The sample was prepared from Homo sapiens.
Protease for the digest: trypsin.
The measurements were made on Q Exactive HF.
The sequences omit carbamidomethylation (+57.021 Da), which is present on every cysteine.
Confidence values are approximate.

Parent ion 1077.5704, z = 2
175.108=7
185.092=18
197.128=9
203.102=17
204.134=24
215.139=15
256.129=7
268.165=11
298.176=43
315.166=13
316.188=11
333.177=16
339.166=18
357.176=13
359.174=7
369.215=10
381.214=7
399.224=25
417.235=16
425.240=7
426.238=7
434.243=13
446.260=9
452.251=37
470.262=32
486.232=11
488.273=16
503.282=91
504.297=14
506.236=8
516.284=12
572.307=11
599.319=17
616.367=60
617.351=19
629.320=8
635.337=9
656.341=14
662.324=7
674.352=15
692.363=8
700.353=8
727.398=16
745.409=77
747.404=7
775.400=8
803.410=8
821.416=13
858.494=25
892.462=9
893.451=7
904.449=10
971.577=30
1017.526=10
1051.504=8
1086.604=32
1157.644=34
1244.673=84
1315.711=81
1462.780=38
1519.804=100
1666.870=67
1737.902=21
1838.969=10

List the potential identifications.
TTLTAFGFASADLIEIGLEGK [0.99]

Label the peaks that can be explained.
175.11 -> a2 | 185.09 -> b2-18 | 197.13 -> internal TL-18 | 203.10 -> b2 | 204.13 -> y2 | 215.14 -> internal TL | 298.18 -> b3-18 | 315.17 -> y3-18 | 316.19 -> b3 | 333.18 -> y3 | 357.18 -> internal GLEG | 399.22 -> b4-18 | 417.24 -> b4 | 446.26 -> y4 | 470.26 -> b5-18 | 488.27 -> b5 | 503.28 -> y5 | 616.37 -> y6 | 635.34 -> b6 | 674.35 -> b7-18 | 692.36 -> b7 | 727.40 -> y7-18 | 745.41 -> y7 | 821.42 -> b8-18 | 858.49 -> y8 | 892.46 -> b9-18 | 971.58 -> y9 | 1086.60 -> y10 | 1157.64 -> y11 | 1244.67 -> y12 | 1315.71 -> y13 | 1462.78 -> y14 | 1519.80 -> y15 | 1666.87 -> y16 | 1737.90 -> y17 | 1838.97 -> y18

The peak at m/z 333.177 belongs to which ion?
m/z 333.177 is y3: the last 3 residues (EGK), charge 1+.